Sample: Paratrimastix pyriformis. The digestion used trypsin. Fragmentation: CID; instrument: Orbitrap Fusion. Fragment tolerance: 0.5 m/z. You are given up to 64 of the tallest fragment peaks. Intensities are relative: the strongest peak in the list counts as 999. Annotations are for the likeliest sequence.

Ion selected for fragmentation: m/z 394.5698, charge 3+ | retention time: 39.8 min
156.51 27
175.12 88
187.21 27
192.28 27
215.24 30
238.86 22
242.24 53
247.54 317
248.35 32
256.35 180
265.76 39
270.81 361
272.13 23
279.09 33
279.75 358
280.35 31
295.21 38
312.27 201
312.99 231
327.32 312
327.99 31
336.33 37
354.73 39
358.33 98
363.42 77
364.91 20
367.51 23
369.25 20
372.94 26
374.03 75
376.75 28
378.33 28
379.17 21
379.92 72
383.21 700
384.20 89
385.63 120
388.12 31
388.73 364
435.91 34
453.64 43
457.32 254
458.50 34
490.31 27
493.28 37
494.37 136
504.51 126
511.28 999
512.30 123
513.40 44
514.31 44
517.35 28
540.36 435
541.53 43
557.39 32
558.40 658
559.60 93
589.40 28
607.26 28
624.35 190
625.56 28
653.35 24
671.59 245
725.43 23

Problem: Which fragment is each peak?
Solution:
y(1) +R: 175.12
y(2) +H: 312.27
y(3) +A: 383.21
y(4) +Q: 511.28
y(4) 2+: 256.35
y(5) +I: 624.35
y(5) 2+: 312.99
y(6) +T: 725.43
b(1) +[TMT6plex]-Q: 358.33
b(2) +V: 457.32
b(3) +T: 558.40
b(3) 2+: 279.75
b(4) +I: 671.59
b(7) 2+ +QAH: 504.51
y(2)-NH3: 295.21
b(3)-H2O: 540.36
b(4)-H2O 2+: 327.32
precursor-H2O 3+: 388.73
y(3) isotope: 384.20
b(2) isotope: 458.50
y(4) isotope: 512.30
b(3)-H2O isotope: 541.53

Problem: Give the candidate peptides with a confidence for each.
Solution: [TMT6plex]-QVTIQAHR (secure)

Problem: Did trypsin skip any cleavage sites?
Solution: No missed cleavages.

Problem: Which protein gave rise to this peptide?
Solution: Ankyrin repeat protein (PAPYR_10338, A0ABQ8U654), residues 1551 to 1558.

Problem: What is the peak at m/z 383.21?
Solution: m/z 383.21 is due to y(3), that is, the last 3 residues (AHR), charge 1+.